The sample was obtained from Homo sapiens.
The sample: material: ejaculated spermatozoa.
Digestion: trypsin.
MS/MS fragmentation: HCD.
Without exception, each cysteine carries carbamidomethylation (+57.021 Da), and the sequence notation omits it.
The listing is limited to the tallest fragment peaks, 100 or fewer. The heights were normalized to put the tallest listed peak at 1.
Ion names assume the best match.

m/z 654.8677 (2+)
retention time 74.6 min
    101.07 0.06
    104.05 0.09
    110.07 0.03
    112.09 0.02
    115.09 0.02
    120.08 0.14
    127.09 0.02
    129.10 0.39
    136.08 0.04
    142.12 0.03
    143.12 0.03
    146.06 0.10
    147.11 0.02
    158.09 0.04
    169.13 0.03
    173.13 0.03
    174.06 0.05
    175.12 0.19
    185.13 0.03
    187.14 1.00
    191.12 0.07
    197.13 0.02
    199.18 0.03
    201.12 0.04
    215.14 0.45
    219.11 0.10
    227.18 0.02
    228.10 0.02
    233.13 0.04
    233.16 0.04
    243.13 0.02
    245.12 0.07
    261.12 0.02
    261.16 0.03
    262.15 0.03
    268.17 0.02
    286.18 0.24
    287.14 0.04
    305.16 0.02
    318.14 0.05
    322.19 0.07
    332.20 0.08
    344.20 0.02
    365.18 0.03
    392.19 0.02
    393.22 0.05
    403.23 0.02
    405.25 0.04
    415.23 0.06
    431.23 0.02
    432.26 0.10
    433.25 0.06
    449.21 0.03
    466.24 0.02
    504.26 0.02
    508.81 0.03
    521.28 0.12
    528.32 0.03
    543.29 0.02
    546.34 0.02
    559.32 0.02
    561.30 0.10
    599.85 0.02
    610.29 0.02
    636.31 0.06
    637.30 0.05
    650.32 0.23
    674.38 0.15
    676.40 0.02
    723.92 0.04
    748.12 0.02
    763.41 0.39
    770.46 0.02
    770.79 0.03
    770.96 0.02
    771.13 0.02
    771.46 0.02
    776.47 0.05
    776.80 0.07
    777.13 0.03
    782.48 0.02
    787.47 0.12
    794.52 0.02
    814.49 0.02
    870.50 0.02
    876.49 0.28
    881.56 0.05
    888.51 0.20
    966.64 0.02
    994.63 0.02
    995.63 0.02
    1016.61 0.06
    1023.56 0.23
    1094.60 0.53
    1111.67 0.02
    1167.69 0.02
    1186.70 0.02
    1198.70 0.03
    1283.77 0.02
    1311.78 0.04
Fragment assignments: 101.07 is Q immonium, 112.09 is R-NH3 immonium, 120.08 is F immonium, 158.09 is y1-NH3, 175.12 is y1, 185.13 is internal IA, 187.14 is a2, 191.12 is internal AF-CO, 197.13 is b2-H2O, 199.18 is internal LL-CO, 215.14 is b2, 219.11 is internal AF, 227.18 is internal LL, 233.16 is internal FL-CO, 243.13 is internal LE, 261.16 is internal FL, 268.17 is b3-H2O, 286.18 is b3, 305.16 is y2-NH3, 322.19 is y2, 332.20 is internal IAF, 393.22 is y3, 405.25 is a4, 415.23 is b4-H2O, 433.25 is b4, 504.26 is y4-NH3, 521.28 is y4, 528.32 is b5-H2O, 650.32 is y5, 763.41 is y6, 876.49 is y7, 1023.56 is y8, 1094.60 is y9
Candidates:
* TIAFLLEQAFR (confidence 0.99)
Modified residues: none; Chemical formula: C62H97N15O16; Monoisotopic mass: 1307.7238 Da; Cleavages seen: 9 of 10; Precursor neutral mass: 1307.721 Da